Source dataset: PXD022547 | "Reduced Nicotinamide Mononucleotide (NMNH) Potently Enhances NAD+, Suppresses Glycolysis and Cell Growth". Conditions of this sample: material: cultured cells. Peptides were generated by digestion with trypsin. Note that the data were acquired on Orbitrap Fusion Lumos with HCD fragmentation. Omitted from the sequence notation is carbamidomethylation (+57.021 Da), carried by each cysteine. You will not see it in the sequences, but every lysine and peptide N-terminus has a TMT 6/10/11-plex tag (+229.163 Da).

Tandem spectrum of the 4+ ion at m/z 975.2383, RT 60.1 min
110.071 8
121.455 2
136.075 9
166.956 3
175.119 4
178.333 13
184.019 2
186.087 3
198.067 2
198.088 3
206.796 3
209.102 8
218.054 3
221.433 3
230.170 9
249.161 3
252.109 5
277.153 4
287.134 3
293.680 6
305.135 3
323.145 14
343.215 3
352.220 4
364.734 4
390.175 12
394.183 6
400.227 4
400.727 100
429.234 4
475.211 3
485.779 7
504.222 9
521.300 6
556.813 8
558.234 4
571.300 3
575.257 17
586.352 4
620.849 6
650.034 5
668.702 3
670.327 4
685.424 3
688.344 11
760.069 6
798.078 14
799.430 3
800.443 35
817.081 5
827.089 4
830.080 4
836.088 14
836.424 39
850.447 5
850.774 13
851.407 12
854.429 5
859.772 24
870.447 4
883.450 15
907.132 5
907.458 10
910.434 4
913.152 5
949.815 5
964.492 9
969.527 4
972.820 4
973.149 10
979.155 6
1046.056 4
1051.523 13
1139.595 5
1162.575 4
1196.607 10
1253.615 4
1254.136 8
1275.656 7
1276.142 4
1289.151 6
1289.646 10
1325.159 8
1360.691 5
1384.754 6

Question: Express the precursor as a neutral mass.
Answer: 3896.924 Da, calculated as (m/z − 1.00728) × 4.

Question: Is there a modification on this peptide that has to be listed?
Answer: Yes, this peptide has deamidation on N5.

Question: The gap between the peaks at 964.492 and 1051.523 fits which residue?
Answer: Gap of 87.031 observed, consistent with residue mass 87.032 for serine (S).

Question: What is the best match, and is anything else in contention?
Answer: RAEVN[+0.9840]GLAAQGKYEGSGEDGGAAAQSLYIANHAY
Reliability: 0.99

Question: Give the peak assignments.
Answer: y3 at 390.175 | y4 at 504.222 | y5 at 575.257 | y6 at 688.344 | y7 at 851.407 | y8 at 964.492 | y9 at 1051.523 | b3 at 586.352 | b3++ at 293.680 | b4 at 685.424 | b4++ at 343.215 | b5 at 800.443 | b5++ at 400.727 | b6++ at 429.234 | b7++ at 485.779 | b8++ at 521.300 | b9++ at 556.813 | b10++ at 620.849 | b15+++ at 668.702 | b16++ at 1046.056 | b19++ at 1196.607 | b19+++ at 798.078 | b20+++ at 817.081 | b21+++ at 836.088 | b22++ at 1289.151 | b22+++ at 859.772 | b23+++ at 883.450 | b24+++ at 907.132 | b25+++ at 949.815 | y5-NH3 at 558.234 | QG internal at 186.087 | HA internal at 209.102 | LY-CO internal at 249.161 | NH internal at 252.109 | LY internal at 277.153 | AQS internal at 287.134 | ANH internal at 323.145 | ANHA internal at 394.183 | immonium H at 110.071 | immonium Y at 136.075 | whole tag at 230.170 | b21+++ isotope at 836.424 | b22++ isotope at 1289.646

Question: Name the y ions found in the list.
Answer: y3, y4, y5, y6, y7, y8 and y9.

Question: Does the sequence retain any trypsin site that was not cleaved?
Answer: Count: 2. Location: after R1 and K12.